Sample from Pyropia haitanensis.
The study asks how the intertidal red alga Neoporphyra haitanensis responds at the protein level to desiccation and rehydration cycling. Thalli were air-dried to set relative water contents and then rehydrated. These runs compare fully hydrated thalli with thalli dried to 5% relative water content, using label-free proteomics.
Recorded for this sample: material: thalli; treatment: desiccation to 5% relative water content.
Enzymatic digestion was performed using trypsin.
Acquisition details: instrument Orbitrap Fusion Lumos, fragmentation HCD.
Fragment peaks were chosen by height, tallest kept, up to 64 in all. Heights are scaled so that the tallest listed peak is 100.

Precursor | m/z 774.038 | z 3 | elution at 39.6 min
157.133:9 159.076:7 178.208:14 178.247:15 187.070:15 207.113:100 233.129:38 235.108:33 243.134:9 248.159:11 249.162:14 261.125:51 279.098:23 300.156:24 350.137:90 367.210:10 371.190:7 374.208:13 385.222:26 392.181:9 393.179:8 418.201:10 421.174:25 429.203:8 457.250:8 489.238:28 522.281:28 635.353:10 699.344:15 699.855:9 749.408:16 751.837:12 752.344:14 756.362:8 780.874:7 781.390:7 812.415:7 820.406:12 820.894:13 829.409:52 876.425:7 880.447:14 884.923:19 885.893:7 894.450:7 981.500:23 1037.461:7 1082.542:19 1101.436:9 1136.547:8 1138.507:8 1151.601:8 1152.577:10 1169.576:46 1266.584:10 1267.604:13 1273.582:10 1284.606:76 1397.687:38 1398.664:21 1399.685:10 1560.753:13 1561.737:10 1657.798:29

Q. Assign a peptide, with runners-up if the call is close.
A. AYDALEPYIDSTTMNIHHTK (prob. 99%)

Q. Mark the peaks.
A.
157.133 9 none
159.076 7 DA-28 internal
178.208 14 none
178.247 15 none
187.070 15 DA internal
207.113 100 a2
233.129 38 PY-28 internal
235.108 33 b2
243.134 9 LE internal
248.159 11 y2
249.162 14 none
261.125 51 PY internal
279.098 23 YD internal
300.156 24 DAL internal
350.137 90 b3
367.210 10 y3-18
371.190 7 none
374.208 13 PYI internal
385.222 26 y3
392.181 9 YID internal
393.179 8 a4
418.201 10 none
421.174 25 b4
429.203 8 DALE internal
457.250 8 none
489.238 28 PYID internal
522.281 28 y4
635.353 10 y5
699.344 15 y12(2+)
699.855 9 none
749.408 16 y6
751.837 12 none
752.344 14 none
756.362 8 none
780.874 7 y13(2+)
781.390 7 none
812.415 7 none
820.406 12 y14-18(2+)
820.894 13 y14-17(2+)
829.409 52 y14(2+)
876.425 7 none
880.447 14 y7
884.923 19 y15-18(2+)
885.893 7 none
894.450 7 none
981.500 23 y8
1037.461 7 none
1082.542 19 y9
1101.436 9 none
1136.547 8 none
1138.507 8 none
1151.601 8 none
1152.577 10 none
1169.576 46 y10
1266.584 10 y11-18
1267.604 13 none
1273.582 10 none
1284.606 76 y11
1397.687 38 y12
1398.664 21 none
1399.685 10 none
1560.753 13 y13
1561.737 10 none
1657.798 29 y14

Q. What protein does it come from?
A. Uncharacterized protein (I4F81_000865, A0ACC3BJX5, Pyropia yezoensis), residues 11 to 30; number of other genes with the same peptide: 3.

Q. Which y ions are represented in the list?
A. y2, y3, y4, y5, y6, y7, y8, y9, y10, y11, y12, y13 and y14.

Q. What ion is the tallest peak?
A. Peak at m/z 207.113, assigned a2: the first 2 residues (AY), charge 1+, minus CO.